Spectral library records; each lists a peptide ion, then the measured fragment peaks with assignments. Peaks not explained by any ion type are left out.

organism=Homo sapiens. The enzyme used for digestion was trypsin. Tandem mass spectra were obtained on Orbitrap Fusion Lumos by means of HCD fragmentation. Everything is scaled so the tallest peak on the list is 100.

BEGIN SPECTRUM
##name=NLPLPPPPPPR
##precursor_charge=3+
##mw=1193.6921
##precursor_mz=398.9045
167.118   8 (internal-PP-CO)
175.119   16 (y1)
183.149   21 (internal-LP-CO)
195.112   10 (internal-PP)
200.139   67 (a2)
211.144   21 (internal-LP)
228.134   22 (b2)
233.642   9 (y4++)
255.145   6 (y2-NH3)
272.172   11 (y2)
282.169   26 (y5++)
308.198   6 (internal-PLP)
325.188   28 (b3)
330.695   31 (y6++)
352.198   7 (y3-NH3)
369.225   33 (y3)
379.222   17 (y7++)
405.249   8 (internal-PLPP)
410.277   5 (a4)
421.246   7 (b4-NH3)
438.272   32 (b4)
449.252   7 (y4-NH3)
466.278   100 (y4)
507.330   5 (a5)
518.301   4 (b5-NH3)
535.325   13 (b5)
546.305   4 (y5-NH3)
563.331   82 (y5)
632.377   4 (b6)
660.384   28 (y6)
757.437   17 (y7)
END SPECTRUM
ID confidence: confident

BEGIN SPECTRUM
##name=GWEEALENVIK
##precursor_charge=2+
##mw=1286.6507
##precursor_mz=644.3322
129.102   35 (y1-H2O)
130.086   22 (y1-NH3)
147.113   34 (y1)
159.092   25 (immonium W)
216.114   27 (a2)
244.108   51 (b2)
260.200   13 (y2)
314.172   21 (internal-EAL)
545.238   14 (a5)
573.234   35 (b5)
602.352   14 (y5)
715.435   100 (y6)
786.476   16 (y7)
915.517   22 (y8)
1044.563   31 (y9)
END SPECTRUM
ID confidence: confident

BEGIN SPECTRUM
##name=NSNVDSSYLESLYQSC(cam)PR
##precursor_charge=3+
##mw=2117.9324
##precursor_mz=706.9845
136.075   82 (immonium Y)
202.082   16 (b2)
272.171   14 (y2)
415.192   13 (b4)
432.203   17 (y3)
519.234   40 (y4)
630.264   14 (y5-NH3)
647.295   53 (y5)
810.359   100 (y6)
849.335   9 (b8-H2O)
923.438   15 (y7)
1010.473   35 (y8)
1139.523   21 (y9)
1178.501   10 (b11-H2O)
END SPECTRUM
ID confidence: confident

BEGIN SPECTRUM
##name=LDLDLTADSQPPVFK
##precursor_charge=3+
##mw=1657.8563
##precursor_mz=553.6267
120.080   11 (immonium F)
129.102   5 (y1-H2O)
147.112   7 (y1)
173.092   4 (internal-TA)
197.128   6 (y3++)
201.123   16 (a2)
215.139   4 (internal-LT)
216.097   5 (internal-SQ)
229.118   21 (b2)
288.118   4 (internal-TAD)
294.181   25 (y2)
312.157   5 (internal-DLT-H2O)
330.166   4 (internal-DLT)
342.204   5 (b3)
344.146   10 (internal-DLD)
441.248   6 (internal-PPVF)
457.230   20 (b4)
490.304   14 (y4)
542.320   5 (a5)
570.318   8 (b5)
587.357   100 (y5)
653.354   7 (b6-H2O)
671.359   7 (b6)
698.388   9 (y6-NH3)
742.397   3 (b7)
802.452   9 (y7)
899.461   4 (y8-H2O)
917.479   11 (y8)
988.515   6 (y9)
END SPECTRUM
ID confidence: confident